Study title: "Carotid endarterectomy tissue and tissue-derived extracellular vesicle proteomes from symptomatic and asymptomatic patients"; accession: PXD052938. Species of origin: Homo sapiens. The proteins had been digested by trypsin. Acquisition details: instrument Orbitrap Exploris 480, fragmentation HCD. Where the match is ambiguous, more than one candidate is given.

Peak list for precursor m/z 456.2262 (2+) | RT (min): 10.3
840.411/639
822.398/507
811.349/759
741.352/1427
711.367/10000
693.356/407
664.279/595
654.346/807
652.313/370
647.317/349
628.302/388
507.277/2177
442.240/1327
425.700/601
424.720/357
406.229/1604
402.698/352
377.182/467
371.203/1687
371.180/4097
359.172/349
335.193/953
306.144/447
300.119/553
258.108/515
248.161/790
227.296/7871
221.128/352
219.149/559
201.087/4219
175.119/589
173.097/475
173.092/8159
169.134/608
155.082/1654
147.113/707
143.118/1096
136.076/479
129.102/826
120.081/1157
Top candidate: AEGFTASTK, probability 99%
Formula: C39H62N10O15
Error: -1.9 ppm
Explained intensity: 56%
Observed mass: 910.438 Da
Order not fixed by the main ion series: none
Fragment matches:
* 711.367 = y7
* 173.092 = a2
* 201.087 = b2
* 507.277 = y5
* 406.229 = y4
* 120.081 = immonium F
* 335.193 = y3
* 129.102 = y1-H2O
* 654.346 = y6
* 248.161 = y2
* 147.113 = y1
* 840.411 = y8
* 258.108 = b3
* 822.398 = y8-H2O
* 377.182 = int GFTA
* 306.144 = int GFT
* 693.356 = y7-H2O